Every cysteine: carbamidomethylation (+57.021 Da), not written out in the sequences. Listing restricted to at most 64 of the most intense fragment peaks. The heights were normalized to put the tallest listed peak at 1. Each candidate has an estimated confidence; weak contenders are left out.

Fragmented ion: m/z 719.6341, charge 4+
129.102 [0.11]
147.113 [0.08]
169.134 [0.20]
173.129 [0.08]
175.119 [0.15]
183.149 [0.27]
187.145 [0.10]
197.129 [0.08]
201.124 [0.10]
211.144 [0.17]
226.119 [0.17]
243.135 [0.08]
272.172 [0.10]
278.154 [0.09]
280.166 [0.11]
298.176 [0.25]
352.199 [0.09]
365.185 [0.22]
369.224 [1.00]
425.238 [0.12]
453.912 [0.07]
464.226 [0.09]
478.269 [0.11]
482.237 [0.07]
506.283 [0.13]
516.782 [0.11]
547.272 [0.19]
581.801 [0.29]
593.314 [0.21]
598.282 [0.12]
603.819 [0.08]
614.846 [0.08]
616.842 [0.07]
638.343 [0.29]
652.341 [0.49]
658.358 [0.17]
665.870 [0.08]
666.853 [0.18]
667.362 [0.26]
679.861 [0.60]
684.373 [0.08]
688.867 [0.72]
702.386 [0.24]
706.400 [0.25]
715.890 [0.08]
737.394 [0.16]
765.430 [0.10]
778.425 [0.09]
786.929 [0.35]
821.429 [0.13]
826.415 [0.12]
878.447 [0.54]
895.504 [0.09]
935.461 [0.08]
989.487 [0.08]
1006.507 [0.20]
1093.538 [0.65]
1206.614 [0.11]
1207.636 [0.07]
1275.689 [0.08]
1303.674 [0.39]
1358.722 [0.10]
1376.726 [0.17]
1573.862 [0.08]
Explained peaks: 175.119 y1 | 272.172 y2 | 369.224 y3 | 506.283 y4 | 593.314 y5 | 706.400 y6 | 821.429 y7 | 878.447 y8 | 1006.507 y9 | 1093.538 y10 | 547.272 y10++ | 365.185 y10+++ | 1206.614 y11 | 603.819 y11++ | 1303.674 y12 | 652.341 y12++ | 482.237 b4 | 826.415 b7 | 581.801 b11++ | 1275.689 b12 | 638.343 b12++ | 1376.726 b13 | 688.867 b13++ | 737.394 b14++ | 786.929 b15++ | 352.199 y3-NH3 | 989.487 y9-NH3 | 226.119 b2-H2O | 464.226 b4-H2O | 1358.722 b13-H2O | 679.861 b13-H2O++ | 169.134 int(PV-CO) | 173.129 int(LS-CO) | 183.149 int(PL-CO) | 197.129 int(PV) | 201.124 int(LS) | 211.144 int(PL) | 280.166 int(TPV-H2O) | 298.176 int(TPV) | 598.282 int(PLSQGD)
Possible identities: {"(carb)-SLTHTSRPPAALTPVPLSQGDLSHPPR": "99%"}
Modified residues: carbamylation on the N-terminus
Chemical formula: C125H203N39O39
Calculated monoisotopic mass: 2874.5100 Da
Backbone bonds with an ion: 18 of 26
Order not fixed by the main ion series: S1-H4, T5-R7, P8-A11

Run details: Sampled organism(s): Homo sapiens. The method of fragmentation was HCD.